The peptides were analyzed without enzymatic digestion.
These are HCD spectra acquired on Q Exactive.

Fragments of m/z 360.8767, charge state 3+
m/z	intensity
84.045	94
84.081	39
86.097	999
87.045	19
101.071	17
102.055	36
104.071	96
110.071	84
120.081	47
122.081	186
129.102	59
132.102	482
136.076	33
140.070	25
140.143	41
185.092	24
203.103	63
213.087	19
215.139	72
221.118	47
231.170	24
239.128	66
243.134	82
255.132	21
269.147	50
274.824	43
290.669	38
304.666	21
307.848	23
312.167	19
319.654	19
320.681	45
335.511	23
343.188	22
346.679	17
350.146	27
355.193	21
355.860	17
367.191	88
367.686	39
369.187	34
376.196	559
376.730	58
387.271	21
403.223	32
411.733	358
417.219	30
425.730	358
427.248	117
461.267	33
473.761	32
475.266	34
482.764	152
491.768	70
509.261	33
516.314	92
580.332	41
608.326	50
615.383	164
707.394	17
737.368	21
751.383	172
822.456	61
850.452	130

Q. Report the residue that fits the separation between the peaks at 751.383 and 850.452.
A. The peaks are 99.069 apart, matching valine (V) with residue mass 99.068.

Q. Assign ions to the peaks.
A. 132.102: y(1) +L, 231.170: y(2) +V, 243.134: b(2) +IE, 312.167: b(5)++ +HRS, 751.383: b(6) +Q, 376.196: b(6)++, 850.452: b(7) +V, 425.730: b(7)++, 475.266: b(8)++ +V, 367.191: b(6)-H2O++, 367.686: b(6)-NH3++, 417.219: b(7)-NH3++, 215.139: a(2), 822.456: a(7), 509.261: internal HRSQ, 84.045: E-H2O immonium, 86.097: L/I immonium, 101.071: Q immonium, 102.055: E immonium, 110.071: H immonium

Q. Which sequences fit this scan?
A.
  IEHRSQVVL - firm

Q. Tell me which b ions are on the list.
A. b2, b5, b6, b7 and b8.

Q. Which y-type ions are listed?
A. y1 and y2.

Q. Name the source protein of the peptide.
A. DNA replication ATP-dependent helicase/nuclease DNA2 (DNA2, P51530), residues 308 to 316.